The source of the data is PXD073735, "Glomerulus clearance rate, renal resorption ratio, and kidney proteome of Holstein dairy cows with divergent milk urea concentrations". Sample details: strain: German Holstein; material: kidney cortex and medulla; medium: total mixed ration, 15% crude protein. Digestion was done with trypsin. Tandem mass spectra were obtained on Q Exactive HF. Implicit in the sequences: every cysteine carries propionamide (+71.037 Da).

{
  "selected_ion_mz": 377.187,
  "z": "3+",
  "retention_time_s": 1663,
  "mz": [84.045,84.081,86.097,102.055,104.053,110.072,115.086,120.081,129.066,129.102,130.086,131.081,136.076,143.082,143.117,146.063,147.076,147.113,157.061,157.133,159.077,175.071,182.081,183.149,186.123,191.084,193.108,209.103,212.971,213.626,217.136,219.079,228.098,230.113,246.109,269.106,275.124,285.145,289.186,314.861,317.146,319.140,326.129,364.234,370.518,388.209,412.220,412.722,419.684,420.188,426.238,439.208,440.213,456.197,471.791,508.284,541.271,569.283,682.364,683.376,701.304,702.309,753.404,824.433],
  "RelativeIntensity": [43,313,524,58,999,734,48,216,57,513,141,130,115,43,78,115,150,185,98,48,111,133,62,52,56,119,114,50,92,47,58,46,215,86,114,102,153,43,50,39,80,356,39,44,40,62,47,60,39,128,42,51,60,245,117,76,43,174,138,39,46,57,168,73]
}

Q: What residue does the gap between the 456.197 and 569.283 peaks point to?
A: Peak-to-peak difference 113.086; matches leucine or isoleucine (L/I), residue mass 113.084.

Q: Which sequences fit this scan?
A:
1) MSSAALIHHY (confidence 99%)

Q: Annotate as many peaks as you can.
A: 182.08 is y1 | 319.14 is y2 | 456.20 is y3 | 569.28 is y4 | 285.15 is y4^2 | 682.36 is y5 | 753.40 is y6 | 824.43 is y7 | 412.72 is y7^2 | 219.08 is b2 | 191.08 is a2 | 115.09 is internal AA-CO | 131.08 is internal SA-CO | 143.08 is internal AA | 147.08 is internal SS-CO | 157.06 is internal SS-H2O | 159.08 is internal SA | 175.07 is internal SS | 228.10 is internal SSA-H2O | 230.11 is internal SAA | 246.11 is internal SSA | 275.12 is internal HH | 317.15 is internal SSAA | 364.23 is internal LIH | 388.21 is internal IHH | 86.10 is immonium L/I | 104.05 is immonium M | 110.07 is immonium H | 136.08 is immonium Y